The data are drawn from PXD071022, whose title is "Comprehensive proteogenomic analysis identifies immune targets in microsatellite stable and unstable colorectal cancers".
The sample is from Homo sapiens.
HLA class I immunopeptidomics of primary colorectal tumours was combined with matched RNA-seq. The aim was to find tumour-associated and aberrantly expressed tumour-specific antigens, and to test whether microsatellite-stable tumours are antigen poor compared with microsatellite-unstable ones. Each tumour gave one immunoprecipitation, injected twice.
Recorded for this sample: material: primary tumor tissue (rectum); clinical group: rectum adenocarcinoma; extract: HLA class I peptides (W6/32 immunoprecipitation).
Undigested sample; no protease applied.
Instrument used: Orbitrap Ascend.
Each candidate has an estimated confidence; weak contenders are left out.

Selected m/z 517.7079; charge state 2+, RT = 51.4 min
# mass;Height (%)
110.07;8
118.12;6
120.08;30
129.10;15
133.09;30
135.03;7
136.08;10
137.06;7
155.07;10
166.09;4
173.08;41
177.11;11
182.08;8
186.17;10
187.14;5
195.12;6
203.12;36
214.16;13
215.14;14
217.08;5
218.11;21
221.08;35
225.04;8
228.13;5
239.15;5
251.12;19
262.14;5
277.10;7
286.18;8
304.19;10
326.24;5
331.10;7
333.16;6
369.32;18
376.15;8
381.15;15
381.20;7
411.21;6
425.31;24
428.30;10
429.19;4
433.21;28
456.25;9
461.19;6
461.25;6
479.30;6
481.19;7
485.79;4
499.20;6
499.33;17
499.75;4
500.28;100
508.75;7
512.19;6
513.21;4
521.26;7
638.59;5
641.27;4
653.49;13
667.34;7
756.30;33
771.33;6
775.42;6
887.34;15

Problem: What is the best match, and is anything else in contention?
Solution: FMDQHPEM 99%

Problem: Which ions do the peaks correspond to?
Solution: 376.15 -> y3 | 513.21 -> y4 | 641.27 -> y5 | 887.34 -> y7 | 251.12 -> a2 | 110.07 -> imm. H | 120.08 -> imm. F

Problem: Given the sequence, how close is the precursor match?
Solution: The calculated m/z equals 517.7071; accordingly, the error equals +1.5 ppm.

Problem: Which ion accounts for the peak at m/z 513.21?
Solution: Peak at m/z 513.21, assigned y4: the last 4 residues (HPEM), charge 1+.

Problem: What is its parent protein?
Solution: Nuclear migration protein nudC (NUDC, Q9Y266), residues 316 to 323.

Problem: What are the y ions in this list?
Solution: y3, y4, y5 and y7.